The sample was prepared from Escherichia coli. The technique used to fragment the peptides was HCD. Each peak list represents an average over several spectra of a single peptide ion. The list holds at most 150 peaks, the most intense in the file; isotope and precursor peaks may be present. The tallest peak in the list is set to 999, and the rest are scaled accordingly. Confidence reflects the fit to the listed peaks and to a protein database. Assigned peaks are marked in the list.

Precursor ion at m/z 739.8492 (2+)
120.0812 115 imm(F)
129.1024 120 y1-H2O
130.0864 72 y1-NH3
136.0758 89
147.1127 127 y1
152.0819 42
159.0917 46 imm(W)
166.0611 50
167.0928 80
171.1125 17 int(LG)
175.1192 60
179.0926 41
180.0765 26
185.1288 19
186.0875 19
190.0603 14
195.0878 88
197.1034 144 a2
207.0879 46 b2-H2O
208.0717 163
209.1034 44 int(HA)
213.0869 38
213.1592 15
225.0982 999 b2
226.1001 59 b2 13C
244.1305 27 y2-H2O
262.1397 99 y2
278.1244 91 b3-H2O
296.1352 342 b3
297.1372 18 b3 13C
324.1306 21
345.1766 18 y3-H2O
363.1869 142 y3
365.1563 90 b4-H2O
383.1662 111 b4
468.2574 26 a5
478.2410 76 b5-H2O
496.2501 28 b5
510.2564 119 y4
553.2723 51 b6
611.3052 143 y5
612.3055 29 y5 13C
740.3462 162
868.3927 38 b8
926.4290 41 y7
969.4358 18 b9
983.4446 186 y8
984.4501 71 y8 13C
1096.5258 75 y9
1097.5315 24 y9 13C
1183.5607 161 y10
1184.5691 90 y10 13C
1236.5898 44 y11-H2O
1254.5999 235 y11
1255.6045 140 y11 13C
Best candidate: SHASLGWETFTDK
Est. probability: 99%
Molecular formula: C66H95N17O22
Calculated monoisotopic mass: 1477.6838 Da
Bond coverage: 10 of 12
Source protein: Uracil-DNA glycosylase (ung, P12295)
Organism: Escherichia coli